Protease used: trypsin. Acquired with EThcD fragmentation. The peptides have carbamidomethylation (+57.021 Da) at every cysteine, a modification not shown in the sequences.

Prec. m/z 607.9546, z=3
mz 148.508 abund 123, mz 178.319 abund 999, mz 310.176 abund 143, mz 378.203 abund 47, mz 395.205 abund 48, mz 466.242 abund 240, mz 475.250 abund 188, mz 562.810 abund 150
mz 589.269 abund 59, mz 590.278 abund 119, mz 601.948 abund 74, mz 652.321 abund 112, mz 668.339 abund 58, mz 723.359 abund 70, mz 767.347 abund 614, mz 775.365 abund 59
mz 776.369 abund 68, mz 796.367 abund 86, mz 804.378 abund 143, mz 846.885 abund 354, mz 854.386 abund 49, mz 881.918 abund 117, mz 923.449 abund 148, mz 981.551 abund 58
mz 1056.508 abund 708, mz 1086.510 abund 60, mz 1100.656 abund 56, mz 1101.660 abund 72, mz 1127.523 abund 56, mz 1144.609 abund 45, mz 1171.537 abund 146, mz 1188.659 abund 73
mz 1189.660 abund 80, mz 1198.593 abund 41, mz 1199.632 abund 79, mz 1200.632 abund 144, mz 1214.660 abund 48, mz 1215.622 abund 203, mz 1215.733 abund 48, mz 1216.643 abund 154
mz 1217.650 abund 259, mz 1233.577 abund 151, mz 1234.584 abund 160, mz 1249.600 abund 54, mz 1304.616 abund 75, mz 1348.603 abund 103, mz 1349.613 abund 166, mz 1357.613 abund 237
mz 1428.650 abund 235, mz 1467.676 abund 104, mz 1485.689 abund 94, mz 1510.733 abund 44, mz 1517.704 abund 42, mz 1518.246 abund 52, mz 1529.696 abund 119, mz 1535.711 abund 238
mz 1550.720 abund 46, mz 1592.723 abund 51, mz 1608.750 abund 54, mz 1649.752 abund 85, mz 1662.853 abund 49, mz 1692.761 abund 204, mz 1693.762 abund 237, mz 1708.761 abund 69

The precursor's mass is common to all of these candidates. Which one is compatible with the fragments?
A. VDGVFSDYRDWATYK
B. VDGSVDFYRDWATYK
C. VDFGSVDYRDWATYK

B: VDGSVDFYRDWATYK.

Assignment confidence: 0.99
Fragment matches:
* 310.176 = y2
* 395.205 = z3
* 466.242 = z4
* 475.250 = c5
* 589.269 = c6-H
* 590.278 = c6
* 601.948 = p-H2O+++
* 652.321 = z5
* 668.339 = y5
* 767.347 = z6
* 796.367 = z13++
* 804.378 = y13++
* 846.885 = c14++
* 923.449 = z7
* 1056.508 = c9
* 1086.510 = z8
* 1171.537 = c10
* 1233.577 = z9
* 1234.584 = z9+H
* 1249.600 = y9
* 1348.603 = z10
* 1349.613 = z10+H
* 1357.613 = c11
* 1428.650 = c12
* 1529.696 = c13
* 1535.711 = z12+H
* 1550.720 = y12
* 1692.761 = c14
* 1693.762 = c14 M+1